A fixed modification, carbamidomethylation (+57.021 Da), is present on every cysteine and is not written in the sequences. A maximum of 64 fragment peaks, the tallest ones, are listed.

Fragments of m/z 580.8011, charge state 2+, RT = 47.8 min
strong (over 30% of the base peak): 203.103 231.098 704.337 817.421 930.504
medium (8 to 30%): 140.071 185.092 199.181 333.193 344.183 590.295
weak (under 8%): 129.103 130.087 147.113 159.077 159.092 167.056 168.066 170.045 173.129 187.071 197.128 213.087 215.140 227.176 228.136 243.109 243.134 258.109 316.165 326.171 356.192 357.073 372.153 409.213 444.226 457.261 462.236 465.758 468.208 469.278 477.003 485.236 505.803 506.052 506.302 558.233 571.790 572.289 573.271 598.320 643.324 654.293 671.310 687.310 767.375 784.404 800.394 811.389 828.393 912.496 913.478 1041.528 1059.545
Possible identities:
* TEILNQEWK, probability 0.99
PTMs: none
Chemical formula: C52H81N13O17
Monoisotopic mass: 1159.5873 Da
Intensity explained: 88%
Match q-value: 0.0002
Order taken from the database: none
Assignments:
ion	m/z
b2	231.098
y7	930.504
a2	203.103
y6	817.421
y5	704.337
b3	344.183
y2	333.193
y4	590.295
internal-IL-CO	199.181
internal-NQE	372.153
y3	462.236
y5-NH3	687.310
y1	147.113
y4-NH3	573.271
y3-H2O	444.226
internal-NQ	243.109
internal-IL	227.176
internal-LNQE	485.236
y6-NH3	800.394
y8	1059.545
y1-NH3	130.087
parent-NH3++	572.289
y7-NH3	913.478
internal-EI-CO	215.140
b2-H2O	213.087
internal-LNQ	356.192
b4	457.261
imm W	159.092
b3-H2O	326.171
y7++	465.758
internal-NQEW	558.233
y1-H2O	129.103
y8-H2O	1041.528
internal-ILNQ	469.278
y6++	409.213
internal-EI	243.134
b7-NH3	811.389
internal-QE	258.109
internal-LN	228.136
parent-H2O++	571.790
y2-NH3	316.165
y7-H2O	912.496

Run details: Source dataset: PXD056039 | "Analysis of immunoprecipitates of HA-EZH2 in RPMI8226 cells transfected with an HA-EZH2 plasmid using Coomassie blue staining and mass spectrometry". Sample species: Homo sapiens. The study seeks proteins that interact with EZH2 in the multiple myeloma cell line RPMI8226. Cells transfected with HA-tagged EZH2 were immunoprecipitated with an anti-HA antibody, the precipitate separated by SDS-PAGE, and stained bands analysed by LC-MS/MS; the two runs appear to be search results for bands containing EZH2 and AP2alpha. Conditions of this sample: strain: RPMI8226; material: myeloma cell line immunoprecipitate; genotype: transfected with HA-EZH2 plasmid; treatment: anti-HA immunoprecipitation (bait HA-EZH2); extract: anti-HA immunoprecipitate, SDS-PAGE gel band, trypsin digest. Protein digestion was performed with trypsin. Acquisition details: instrument LTQ Orbitrap, fragmentation HCD.